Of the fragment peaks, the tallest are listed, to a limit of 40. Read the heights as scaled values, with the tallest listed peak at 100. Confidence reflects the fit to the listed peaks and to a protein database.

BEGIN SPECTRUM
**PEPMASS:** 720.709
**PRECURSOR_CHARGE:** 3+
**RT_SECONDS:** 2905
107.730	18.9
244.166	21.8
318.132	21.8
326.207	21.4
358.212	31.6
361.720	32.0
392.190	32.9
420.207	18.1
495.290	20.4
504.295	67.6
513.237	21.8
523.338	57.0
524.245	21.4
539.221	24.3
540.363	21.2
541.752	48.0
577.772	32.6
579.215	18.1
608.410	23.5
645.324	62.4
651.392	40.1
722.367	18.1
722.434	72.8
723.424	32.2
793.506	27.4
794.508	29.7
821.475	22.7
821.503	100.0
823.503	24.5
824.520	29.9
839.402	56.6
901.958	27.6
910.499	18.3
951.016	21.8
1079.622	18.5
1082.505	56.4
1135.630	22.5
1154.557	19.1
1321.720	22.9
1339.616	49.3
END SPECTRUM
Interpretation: (+57.02)-RIPVQAVWAGWGHASENPK
Confidence: 70%
Alternative assignments: none in contention
Precursor neutral mass: 2159.105 Da
Fragment matches: 244.166 y2, 326.207 b5++, 358.212 y3, 361.720 b6++, 420.207 y8++, 495.290 b8-H2O++, 504.295 b8++, 513.237 y9++, 523.338 b4, 541.752 y10++, 645.324 y6, 651.392 b5, 722.434 b6, 793.506 a7, 821.503 b7, 839.402 y8, 901.958 b16++, 1082.505 y10, 1135.630 b10, 1321.720 b11, 1339.616 y12

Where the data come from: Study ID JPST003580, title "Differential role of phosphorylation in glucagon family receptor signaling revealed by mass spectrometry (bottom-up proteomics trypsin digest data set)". Sample: Homo sapiens. Sample conditions: strain: FreeStyle 293-F; material: cells; treatment: glucagon (1-29); dose: 1 µM; time: 10 min. The protease here was trypsin.